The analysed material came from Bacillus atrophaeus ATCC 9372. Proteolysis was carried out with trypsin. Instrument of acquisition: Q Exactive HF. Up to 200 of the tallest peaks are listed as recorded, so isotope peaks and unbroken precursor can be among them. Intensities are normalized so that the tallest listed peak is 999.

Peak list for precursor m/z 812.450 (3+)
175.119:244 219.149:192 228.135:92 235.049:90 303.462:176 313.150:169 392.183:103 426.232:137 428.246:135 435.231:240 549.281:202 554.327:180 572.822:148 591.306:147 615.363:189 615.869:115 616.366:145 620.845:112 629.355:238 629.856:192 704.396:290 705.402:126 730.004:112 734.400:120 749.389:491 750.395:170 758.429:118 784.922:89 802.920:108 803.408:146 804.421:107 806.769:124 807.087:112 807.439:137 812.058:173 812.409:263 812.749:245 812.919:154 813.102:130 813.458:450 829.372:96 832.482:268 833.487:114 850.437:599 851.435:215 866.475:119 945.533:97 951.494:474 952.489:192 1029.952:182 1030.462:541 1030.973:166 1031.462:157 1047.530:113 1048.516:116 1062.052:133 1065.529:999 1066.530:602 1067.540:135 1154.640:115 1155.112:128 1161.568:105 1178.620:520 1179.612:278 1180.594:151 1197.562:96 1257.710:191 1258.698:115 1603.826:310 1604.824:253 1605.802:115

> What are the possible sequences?
KAIDYLKPGSAIINTTSINPYR, 99%

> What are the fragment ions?
175.12 -> y_1, 435.23 -> y_3, 549.28 -> y_4, 749.39 -> y_6, 850.44 -> y_7, 951.49 -> y_8, 1065.53 -> y_9, 1178.62 -> y_10, 1603.83 -> y_15, 866.48 -> y_16²⁺, 1062.05 -> y_19²⁺, 428.25 -> b_4, 591.31 -> b_5, 704.40 -> b_6, 832.48 -> b_7, 572.82 -> b_11²⁺, 1257.71 -> b_12, 629.36 -> b_12²⁺, 1047.53 -> y_9-H2O, 1048.52 -> y_9-NH3, 1161.57 -> y_10-NH3, 620.85 -> b_12-NH3²⁺, 734.40 -> b_14-NH3²⁺, 784.92 -> b_15-NH3²⁺, 806.77 -> precursor-NH3³⁺, 228.14 -> internal-IN, 313.15 -> internal-PGSA, 426.23 -> internal-PGSAI, 629.86 -> b_12²⁺ M+1, 705.40 -> b_6 M+1, 750.40 -> y_6 M+1, 833.49 -> b_7 M+1, 851.44 -> y_7 M+1, 952.49 -> y_8 M+1, 1066.53 -> y_9 M+1, 1067.54 -> y_9 M+2, 1604.82 -> y_15 M+1

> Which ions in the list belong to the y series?
y1, y3, y4, y6, y7, y8, y9, y10, y15, y16 and y19.

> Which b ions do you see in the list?
b4, b5, b6, b7, b11 and b12.

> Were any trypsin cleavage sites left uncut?
The count is 1, after K1.

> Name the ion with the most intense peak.
m/z 1065.529 corresponds to y_9, i.e. the last 9 residues (NTTSINPYR), charge 1+.